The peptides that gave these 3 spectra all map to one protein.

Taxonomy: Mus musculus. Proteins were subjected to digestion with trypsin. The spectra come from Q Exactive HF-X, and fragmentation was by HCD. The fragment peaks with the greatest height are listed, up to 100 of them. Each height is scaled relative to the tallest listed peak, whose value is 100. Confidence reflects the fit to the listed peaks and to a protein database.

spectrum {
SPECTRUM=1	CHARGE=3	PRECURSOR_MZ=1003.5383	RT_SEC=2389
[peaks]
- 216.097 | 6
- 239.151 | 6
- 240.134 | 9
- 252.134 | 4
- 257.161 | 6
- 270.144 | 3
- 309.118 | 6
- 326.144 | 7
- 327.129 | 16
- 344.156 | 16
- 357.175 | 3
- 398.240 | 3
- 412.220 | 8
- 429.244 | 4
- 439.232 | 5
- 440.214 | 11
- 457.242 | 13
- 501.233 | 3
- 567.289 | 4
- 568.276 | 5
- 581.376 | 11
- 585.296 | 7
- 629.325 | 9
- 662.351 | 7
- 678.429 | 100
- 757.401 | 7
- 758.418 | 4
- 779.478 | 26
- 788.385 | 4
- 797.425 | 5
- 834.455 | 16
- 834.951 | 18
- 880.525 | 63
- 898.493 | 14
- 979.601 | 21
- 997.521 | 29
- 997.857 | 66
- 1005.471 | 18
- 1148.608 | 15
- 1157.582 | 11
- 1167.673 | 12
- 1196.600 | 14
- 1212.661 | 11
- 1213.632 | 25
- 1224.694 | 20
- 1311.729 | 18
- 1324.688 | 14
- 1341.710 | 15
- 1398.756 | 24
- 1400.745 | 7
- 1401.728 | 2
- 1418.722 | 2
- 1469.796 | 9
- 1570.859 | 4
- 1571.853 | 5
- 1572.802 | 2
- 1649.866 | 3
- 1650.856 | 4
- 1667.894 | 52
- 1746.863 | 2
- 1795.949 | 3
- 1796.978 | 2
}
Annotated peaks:
  216.10 b2
  252.13 internal PTA-H2O
  257.16 y2-NH3
  270.14 internal PTA
  326.14 b3-H2O
  327.13 b3-NH3
  344.16 b3
  357.18 internal PTAS
  398.24 internal KPTA
  429.24 a4
  439.23 b4-H2O
  440.21 b4-NH3
  457.24 b4
  501.23 internal PTASSG
  567.29 b5-H2O
  568.28 b5-NH3
  581.38 y5
  585.30 b5
  662.35 b12-H2O++
  678.43 y6
  779.48 y7
  834.46 y17++
  834.95 y17++ M+1
  880.53 y8
  898.49 y18++
  979.60 y9
  997.86 parent-NH3+++
  1148.61 y23++
  1157.58 b23-NH3++
  1167.67 y11
  1196.60 b11-NH3
  1212.66 y24++
  1224.69 y12
  1311.73 y13
  1324.69 b12-NH3
  1341.71 b12
  1398.76 y14
  1469.80 y15
  1570.86 y16
  1571.85 y16 M+1
  1650.86 y17-NH3
  1667.89 y17
Call: QSQIQKEATAQKPTASSGSTVTTPPPLVR [99%]

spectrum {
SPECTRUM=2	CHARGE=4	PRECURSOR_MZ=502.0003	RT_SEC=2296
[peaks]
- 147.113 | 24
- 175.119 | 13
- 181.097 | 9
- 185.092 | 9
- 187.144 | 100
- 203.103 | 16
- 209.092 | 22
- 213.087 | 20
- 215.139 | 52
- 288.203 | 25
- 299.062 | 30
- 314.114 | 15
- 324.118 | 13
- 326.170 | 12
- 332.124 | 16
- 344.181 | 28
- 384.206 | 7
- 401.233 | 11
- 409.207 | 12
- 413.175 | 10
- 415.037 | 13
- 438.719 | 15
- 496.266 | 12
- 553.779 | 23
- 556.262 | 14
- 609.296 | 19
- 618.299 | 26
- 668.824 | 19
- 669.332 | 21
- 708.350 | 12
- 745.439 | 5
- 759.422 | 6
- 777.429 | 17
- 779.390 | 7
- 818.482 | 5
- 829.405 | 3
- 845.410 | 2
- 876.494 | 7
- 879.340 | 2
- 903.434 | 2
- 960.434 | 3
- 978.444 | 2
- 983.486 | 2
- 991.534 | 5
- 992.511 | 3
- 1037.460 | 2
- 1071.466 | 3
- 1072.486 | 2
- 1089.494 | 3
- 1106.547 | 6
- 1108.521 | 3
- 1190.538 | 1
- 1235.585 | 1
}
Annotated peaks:
  147.11 y1
  185.09 internal PD-CO
  187.14 a2
  213.09 internal PD
  215.14 b2
  326.17 b3-H2O
  344.18 b3
  496.27 y8++
  553.78 y9++
  556.26 b5
  609.30 y10-H2O++
  618.30 y10++
  668.82 y11++
  669.33 y11++ M+1
  759.42 y6-H2O
  777.43 y6
  876.49 y7
  991.53 y8
  1106.55 y9
  1235.59 y10
Call: TLEPDLTEDDVENKKMK [99%]

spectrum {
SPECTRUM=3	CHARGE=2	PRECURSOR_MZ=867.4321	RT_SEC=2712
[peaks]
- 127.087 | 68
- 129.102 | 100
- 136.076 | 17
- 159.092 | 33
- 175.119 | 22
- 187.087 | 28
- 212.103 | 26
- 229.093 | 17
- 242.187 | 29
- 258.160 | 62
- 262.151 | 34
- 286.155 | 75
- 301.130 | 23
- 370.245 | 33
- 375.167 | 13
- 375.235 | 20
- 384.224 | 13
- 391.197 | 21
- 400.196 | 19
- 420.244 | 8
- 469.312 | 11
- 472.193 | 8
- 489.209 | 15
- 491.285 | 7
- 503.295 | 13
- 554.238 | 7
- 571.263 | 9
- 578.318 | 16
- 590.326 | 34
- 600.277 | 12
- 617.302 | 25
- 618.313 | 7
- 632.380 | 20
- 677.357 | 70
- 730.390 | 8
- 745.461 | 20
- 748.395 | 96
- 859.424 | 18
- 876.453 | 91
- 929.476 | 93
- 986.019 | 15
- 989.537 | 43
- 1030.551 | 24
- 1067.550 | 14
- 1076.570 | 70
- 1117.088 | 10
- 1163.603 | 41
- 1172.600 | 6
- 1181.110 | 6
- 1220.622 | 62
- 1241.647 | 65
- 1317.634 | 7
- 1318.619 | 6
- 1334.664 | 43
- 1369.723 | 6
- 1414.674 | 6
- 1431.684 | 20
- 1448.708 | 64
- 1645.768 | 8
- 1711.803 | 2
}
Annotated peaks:
  159.09 immonium W
  175.12 y1
  229.09 internal NN
  258.16 a2
  262.15 y2
  286.16 b2
  301.13 internal WN
  375.24 y3
  400.20 b3
  472.19 internal WNNG
  503.30 y4
  554.24 b5-NH3
  571.26 b5
  590.33 y5
  677.36 y6
  730.39 y7-H2O
  748.40 y7
  859.42 y8-NH3
  876.45 y8
  989.54 y9
  1076.57 y10
  1163.60 y11
  1220.62 y12
  1317.63 y13-NH3
  1334.66 y13
  1431.68 y14-NH3
  1448.71 y14
Call: VWNNGSSLQASSQLSR [99%]

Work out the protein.
Transcriptional repressor p66 alpha (Gatad2a, Q8CHY6).

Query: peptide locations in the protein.
TLEPDLTEDDVENKKMK (14-30), QSQIQKEATAQKPTASSGSTVTTPPPLVR (163-191), VWNNGSSLQASSQLSR (514-529).

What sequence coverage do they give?
In residues: 62 of 629, or 10%.